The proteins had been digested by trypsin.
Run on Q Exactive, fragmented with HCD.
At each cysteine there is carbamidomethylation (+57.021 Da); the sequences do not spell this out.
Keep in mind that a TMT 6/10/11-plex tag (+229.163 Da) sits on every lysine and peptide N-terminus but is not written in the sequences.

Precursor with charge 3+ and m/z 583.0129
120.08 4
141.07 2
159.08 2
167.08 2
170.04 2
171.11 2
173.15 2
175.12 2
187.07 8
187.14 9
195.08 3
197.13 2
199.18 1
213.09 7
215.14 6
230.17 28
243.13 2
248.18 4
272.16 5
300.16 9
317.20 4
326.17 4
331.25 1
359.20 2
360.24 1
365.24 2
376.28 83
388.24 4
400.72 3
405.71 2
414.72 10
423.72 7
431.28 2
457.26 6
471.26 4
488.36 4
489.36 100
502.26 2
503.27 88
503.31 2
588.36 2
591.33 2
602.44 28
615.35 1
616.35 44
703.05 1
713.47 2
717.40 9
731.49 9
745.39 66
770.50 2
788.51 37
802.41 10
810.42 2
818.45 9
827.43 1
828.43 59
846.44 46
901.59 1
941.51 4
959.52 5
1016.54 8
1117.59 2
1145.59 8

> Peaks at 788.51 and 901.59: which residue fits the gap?
The step is 113.08; leucine or isoleucine (L/I) has residue mass 113.08 and matches it.

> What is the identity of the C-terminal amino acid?
That is lysine (K).

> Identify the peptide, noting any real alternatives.
SADIETIGEILK 0.99

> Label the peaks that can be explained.
y2 489.36, b3 503.27, y1 376.28, b5 745.39, b6-H2O 828.43, b6 846.44, b4 616.35, y5 788.51, tag ion 230.17, y3 602.44, y4 731.49, a5 717.40, int(TI-CO) 187.14, int(ADI) 300.16, a6 818.45, b9 1145.59, int(AD) 187.07, b8 1016.54, int(IETI) 457.26, int(TI) 215.14, int(TIG) 272.16, b7 959.52, b1 317.20, b2 388.24, b7-H2O 941.51, y5-H2O 770.50, int(TI-H2O) 197.13, a4 588.36, int(IE) 243.13, int(IG) 171.11, a9 1117.59, y4-H2O 713.47, int(AD-CO) 159.08, y6 901.59, a2 360.24

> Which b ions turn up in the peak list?
b1, b2, b3, b4, b5, b6, b7, b8 and b9.